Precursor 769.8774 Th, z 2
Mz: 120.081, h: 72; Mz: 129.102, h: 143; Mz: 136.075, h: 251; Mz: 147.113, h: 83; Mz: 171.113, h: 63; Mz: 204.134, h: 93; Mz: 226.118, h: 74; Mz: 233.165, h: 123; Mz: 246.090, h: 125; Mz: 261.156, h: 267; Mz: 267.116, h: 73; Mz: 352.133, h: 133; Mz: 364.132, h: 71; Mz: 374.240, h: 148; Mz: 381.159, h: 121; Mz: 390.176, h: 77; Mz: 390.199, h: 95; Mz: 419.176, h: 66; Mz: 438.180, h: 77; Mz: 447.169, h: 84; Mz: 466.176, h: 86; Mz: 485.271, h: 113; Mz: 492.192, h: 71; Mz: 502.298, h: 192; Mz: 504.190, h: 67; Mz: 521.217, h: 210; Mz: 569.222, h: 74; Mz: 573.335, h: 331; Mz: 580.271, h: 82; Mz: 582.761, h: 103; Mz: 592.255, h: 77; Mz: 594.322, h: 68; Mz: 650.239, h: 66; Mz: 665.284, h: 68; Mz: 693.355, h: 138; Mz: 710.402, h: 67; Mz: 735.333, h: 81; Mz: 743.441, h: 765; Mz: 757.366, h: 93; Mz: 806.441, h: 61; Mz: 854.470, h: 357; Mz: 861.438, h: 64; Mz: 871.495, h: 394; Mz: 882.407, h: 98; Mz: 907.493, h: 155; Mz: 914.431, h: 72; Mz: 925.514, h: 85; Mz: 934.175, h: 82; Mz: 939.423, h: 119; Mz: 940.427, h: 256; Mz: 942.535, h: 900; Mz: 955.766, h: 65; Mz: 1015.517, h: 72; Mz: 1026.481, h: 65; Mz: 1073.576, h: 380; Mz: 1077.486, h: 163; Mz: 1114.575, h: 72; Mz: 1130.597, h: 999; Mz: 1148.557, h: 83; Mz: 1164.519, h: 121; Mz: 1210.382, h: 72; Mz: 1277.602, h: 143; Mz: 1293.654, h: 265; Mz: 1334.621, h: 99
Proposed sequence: GGMYGMAQGLAQLNK
Reliability: high
Lower-ranked matches: none
Chemical formula: C65H107N19O20S2
Share of listed intensity explained: 61%
Backbone bonds with an ion: 11 of 14
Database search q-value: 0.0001
From protein: 4,4'-diapophytoene desaturase (4,4'-diaponeurosporene-forming) (crtN, Q99R76)
Location: 219-233
Taxon: Staphylococcus aureus
Neutral mass: 1537.740 Da
Peak assignments:
129.102 y1-H2O
136.075 Y immonium
147.113 y1
171.113 internal GL
246.090 b3
261.156 y2
352.133 internal GMY
374.240 y3
438.180 a5
466.176 b5
485.271 y4-NH3
502.298 y4
573.335 y5
650.239 b7-H2O
743.441 y7
854.470 y8-NH3
871.495 y8
925.514 y9-NH3
942.535 y9
1073.576 y10
1130.597 y11
1293.654 y12

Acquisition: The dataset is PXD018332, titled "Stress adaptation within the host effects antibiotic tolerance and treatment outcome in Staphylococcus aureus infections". Sample: Staphylococcus aureus. Conditions of this sample: extract: insoluble protein fraction, trypsin digest. The peptides result from digestion with trypsin. Acquisition was done on Q Exactive.